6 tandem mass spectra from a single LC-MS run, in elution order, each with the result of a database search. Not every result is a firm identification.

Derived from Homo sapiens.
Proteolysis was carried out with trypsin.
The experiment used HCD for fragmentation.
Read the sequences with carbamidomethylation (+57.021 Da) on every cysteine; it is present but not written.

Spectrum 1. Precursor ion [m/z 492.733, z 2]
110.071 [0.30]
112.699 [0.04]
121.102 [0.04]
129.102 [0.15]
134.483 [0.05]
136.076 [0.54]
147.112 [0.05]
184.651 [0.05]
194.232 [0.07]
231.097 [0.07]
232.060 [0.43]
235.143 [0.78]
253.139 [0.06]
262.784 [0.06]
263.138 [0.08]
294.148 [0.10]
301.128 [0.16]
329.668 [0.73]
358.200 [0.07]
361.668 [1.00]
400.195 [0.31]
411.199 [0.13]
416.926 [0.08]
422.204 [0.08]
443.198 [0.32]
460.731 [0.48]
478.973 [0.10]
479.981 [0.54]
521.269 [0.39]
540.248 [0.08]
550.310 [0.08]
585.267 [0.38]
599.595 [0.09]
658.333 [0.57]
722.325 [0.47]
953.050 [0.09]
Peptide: VYHYQM[+15.9949]K (confidence 0.99)
Calculated monoisotopic mass: 983.4535 Da; Protein match: Endothelial lipase (LIPG, Q9Y5X9); Residues whose order the peaks leave open: none
Annotation:
361.668	y5^2
235.143	a2
329.668	y5-64^2
136.076	imm(Y)
460.731	p-64^2
722.325	y5
521.269	y4-64
585.267	y4
443.198	y6^2
400.195	b3
110.071	imm(H)
301.128	internal YH
129.102	y1-18
411.199	y6-64^2
294.148	y2
422.204	y3
263.138	b2
147.112	y1

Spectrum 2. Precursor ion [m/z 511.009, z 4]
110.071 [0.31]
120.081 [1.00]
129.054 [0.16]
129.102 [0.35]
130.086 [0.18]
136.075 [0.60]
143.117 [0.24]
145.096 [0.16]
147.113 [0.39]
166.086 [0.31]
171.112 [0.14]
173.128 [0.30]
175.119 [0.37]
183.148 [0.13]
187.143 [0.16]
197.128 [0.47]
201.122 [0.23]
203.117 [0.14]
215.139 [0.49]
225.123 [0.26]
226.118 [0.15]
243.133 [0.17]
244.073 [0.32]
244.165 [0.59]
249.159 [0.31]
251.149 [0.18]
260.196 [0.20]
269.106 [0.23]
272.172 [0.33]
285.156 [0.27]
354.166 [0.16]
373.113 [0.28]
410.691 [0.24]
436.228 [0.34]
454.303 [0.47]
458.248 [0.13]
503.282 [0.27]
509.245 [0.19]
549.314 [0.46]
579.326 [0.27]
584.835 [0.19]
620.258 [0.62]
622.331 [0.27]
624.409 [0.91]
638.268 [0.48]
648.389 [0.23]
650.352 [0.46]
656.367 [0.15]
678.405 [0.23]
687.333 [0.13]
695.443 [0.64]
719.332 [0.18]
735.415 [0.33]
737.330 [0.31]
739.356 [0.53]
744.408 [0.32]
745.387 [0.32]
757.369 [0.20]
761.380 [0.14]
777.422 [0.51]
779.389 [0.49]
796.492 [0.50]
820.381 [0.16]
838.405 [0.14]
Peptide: ITGLDPAGPM[+15.9949]FEGADIHKR (confidence 0.60)
Annotation:
120.081	imm(F)
244.165	a3
215.139	b2
197.128	b2-18
650.352	b7-18
175.119	y1
110.071	imm(H)
820.381	y15-17^2
187.143	a2
226.118	internal PAG
687.333	y12^2

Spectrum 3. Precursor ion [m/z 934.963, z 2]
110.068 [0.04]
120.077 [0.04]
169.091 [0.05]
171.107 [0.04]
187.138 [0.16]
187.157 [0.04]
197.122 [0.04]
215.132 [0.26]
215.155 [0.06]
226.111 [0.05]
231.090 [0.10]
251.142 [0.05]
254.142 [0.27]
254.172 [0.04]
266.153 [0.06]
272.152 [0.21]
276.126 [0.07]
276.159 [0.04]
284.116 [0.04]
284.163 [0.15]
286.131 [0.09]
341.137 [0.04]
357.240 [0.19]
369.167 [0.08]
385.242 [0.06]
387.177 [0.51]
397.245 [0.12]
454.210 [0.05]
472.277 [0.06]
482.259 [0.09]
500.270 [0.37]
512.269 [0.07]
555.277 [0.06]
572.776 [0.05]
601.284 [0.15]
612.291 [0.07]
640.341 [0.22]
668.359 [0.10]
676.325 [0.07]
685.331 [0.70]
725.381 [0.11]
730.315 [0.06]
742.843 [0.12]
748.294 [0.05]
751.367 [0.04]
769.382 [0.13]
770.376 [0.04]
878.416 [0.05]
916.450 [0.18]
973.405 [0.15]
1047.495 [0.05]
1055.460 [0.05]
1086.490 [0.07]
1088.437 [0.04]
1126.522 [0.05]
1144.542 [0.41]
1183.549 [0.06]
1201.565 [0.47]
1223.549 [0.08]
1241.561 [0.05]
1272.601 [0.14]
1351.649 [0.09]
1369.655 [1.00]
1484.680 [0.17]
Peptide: ITGLDPAGPMFEGADIHK (confidence 0.99)
Calculated monoisotopic mass: 1867.9138 Da; Protein match: Endothelial lipase (LIPG, Q9Y5X9); Residues whose order the peaks leave open: T2-L4, G13-K18
Annotation:
1369.655	y13
685.331	y13^2
1201.565	y11
1144.542	y10
500.270	b5
640.341	y6
916.450	y8
1484.680	y14
601.284	y11^2
1272.601	y12
769.382	y7
742.843	y14^2
725.381	b8
668.359	b7
482.259	b5-18
1351.649	y13-18
676.325	y13-18^2
385.242	b4
472.277	a5
1183.549	y11-18
878.416	y17^2
572.776	y10^2
1047.495	y9
454.210	internal PAGPM
751.367	y7-18

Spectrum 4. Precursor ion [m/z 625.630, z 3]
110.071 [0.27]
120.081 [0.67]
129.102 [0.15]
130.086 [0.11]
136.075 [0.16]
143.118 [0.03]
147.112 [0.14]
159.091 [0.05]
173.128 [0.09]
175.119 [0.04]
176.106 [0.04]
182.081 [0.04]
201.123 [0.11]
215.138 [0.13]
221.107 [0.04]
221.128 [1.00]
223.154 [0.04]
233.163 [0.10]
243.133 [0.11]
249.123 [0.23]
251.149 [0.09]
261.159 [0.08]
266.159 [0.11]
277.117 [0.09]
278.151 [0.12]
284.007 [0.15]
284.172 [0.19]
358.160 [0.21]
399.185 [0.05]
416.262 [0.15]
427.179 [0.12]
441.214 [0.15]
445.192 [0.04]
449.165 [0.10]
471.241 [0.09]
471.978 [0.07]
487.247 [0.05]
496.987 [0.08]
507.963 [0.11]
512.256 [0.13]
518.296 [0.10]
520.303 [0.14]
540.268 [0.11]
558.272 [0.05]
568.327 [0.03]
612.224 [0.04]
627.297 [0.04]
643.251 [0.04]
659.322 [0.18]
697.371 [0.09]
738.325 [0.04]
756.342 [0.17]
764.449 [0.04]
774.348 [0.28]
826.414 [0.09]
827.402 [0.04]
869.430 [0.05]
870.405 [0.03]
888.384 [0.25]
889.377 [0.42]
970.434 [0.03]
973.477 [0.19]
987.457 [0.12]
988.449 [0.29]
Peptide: LEDLSESIVN[+0.9840]DFAYMK (confidence 0.95)
Calculated monoisotopic mass: 1873.8655 Da; Protein match: Transmembrane emp24 domain-containing protein 10 (TMED10, P49755); Residues whose order the peaks leave open: L1-E2, E6-S7, N10-D11
Annotation:
120.081	imm(F)
889.377	y7
988.449	y8
774.348	b7
358.160	b3
659.322	y5
756.342	b7-18
136.075	imm(Y)
129.102	y1-18
441.214	y3
147.112	y1
512.256	y4
215.138	a2
278.151	y2
540.268	b5-18
243.133	b2
201.123	internal LS
130.086	y1-17
449.165	internal N[+0.9840]DFA
471.241	b4
173.128	internal LS-28
558.272	b5
869.430	b8-18
445.192	y7^2
970.434	y8-18

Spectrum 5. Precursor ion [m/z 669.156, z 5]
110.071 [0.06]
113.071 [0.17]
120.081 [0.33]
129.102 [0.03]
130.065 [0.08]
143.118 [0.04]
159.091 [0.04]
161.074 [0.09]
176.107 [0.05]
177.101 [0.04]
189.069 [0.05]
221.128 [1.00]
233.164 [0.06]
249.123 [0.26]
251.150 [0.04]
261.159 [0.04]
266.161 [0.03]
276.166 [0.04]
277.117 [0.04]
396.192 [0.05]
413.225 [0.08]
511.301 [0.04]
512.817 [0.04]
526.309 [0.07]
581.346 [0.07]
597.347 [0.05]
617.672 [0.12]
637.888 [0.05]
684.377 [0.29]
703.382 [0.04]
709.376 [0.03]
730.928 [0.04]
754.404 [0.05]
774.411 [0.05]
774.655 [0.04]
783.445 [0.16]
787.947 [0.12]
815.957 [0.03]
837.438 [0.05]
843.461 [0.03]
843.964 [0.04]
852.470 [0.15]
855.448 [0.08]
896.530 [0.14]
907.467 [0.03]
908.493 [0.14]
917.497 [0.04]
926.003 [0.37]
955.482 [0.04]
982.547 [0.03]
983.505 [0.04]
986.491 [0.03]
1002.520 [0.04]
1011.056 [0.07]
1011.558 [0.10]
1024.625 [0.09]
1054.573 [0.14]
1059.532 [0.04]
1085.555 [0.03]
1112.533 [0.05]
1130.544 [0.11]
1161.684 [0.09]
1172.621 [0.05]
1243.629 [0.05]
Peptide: TFFIIHGWTMSGIFENWLHKLVSALHTR (confidence 0.99)
Calculated monoisotopic mass: 3340.7332 Da; Protein match: Endothelial lipase (LIPG, Q9Y5X9); Residues whose order the peaks leave open: T1-F2, H6-W8, T9-M10, T27-R28
Annotation:
221.128	a2
926.003	y15^2
120.081	imm(F)
684.377	y6
249.123	b2
783.445	y7
852.470	y14^2
896.530	y8
1054.573	y18^2
787.947	y13^2
617.672	y15^3
1011.558	y17^2 isotope
1161.684	y10
1024.625	y9
413.225	y3
526.309	y4
581.346	y10^2
1011.056	y17^2
110.071	imm(H)
233.164	internal FI-28
597.347	y5
637.888	y11^2
396.192	b3
176.107	y4^3
251.150	internal IH
703.382	y18^3
843.964	y14-17^2
917.497	y15-17^2
159.091	imm(W)
277.117	internal FE
1002.520	b8
730.928	y12^2
261.159	internal FI
512.817	y9^2
511.301	internal FIIH
276.166	y2
982.547	y16^2
843.461	y14-18^2
1085.555	b9-18
907.467	y23^3
266.161	internal HK

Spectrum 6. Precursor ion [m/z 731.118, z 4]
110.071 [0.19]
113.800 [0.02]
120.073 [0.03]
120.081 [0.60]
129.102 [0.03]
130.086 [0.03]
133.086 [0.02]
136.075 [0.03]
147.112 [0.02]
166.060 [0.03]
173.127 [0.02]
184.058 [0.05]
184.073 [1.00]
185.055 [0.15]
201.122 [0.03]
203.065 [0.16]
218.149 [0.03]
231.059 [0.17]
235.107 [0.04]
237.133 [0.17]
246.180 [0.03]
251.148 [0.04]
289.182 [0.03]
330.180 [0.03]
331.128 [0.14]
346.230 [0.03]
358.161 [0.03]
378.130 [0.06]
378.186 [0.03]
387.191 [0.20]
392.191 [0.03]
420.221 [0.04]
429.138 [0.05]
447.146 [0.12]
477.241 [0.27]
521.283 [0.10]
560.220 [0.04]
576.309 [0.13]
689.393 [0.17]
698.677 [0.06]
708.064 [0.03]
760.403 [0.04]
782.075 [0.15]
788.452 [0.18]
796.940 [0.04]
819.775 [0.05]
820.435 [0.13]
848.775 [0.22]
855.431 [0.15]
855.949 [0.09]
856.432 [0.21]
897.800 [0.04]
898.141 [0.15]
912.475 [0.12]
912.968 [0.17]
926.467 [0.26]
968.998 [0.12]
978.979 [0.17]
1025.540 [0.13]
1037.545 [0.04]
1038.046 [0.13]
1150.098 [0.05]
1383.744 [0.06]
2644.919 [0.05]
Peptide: DDFSLGNVHLIGYSLGAHVAGYAGNFVK (confidence 0.90)
Calculated monoisotopic mass: 2920.4508 Da; Protein match: Endothelial lipase (LIPG, Q9Y5X9); Residues whose order the peaks leave open: G6-V8, I11-H18, G21-F26
Annotation:
120.081	imm(F)
926.467	y9
848.775	y25^3
110.071	imm(H)
231.059	b2
203.065	a2
782.075	y23^3
855.431	y8
1025.540	y10
912.475	y18^2
447.146	b4-18
968.998	y19^2
378.130	b3
819.775	y24^3
1037.545	y20^2
897.800	y26^3
130.086	y1-17
129.102	y1-18
136.075	imm(Y)
246.180	y2
147.112	y1